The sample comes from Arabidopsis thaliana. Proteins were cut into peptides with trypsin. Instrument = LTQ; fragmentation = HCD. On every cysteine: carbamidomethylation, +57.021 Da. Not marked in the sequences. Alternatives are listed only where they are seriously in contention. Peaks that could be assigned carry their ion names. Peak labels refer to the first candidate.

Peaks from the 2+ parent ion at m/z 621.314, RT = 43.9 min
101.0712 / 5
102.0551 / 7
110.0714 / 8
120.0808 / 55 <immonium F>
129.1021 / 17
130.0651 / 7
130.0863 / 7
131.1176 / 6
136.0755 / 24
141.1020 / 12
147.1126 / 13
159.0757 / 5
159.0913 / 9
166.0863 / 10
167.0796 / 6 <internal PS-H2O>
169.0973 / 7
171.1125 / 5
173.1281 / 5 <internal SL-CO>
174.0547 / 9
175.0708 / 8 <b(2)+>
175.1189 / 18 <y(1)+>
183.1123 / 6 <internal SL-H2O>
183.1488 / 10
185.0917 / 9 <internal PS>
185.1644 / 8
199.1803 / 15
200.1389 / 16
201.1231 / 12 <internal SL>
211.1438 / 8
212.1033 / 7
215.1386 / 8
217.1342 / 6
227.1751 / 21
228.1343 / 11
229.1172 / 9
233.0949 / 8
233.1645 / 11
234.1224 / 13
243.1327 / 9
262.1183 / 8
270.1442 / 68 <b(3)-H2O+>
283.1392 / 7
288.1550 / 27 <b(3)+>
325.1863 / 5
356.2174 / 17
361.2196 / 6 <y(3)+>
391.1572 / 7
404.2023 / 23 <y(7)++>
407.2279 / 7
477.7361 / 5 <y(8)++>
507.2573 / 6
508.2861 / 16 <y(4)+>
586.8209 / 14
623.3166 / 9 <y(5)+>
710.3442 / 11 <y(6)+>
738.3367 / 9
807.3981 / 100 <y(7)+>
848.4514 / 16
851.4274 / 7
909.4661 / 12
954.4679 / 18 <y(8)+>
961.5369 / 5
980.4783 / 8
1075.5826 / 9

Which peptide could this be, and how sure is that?
SSLFPSDFSVR [99%]

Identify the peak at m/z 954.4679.
m/z 954.4679: y(8)+, the last 8 residues (FPSDFSVR), charge 1+.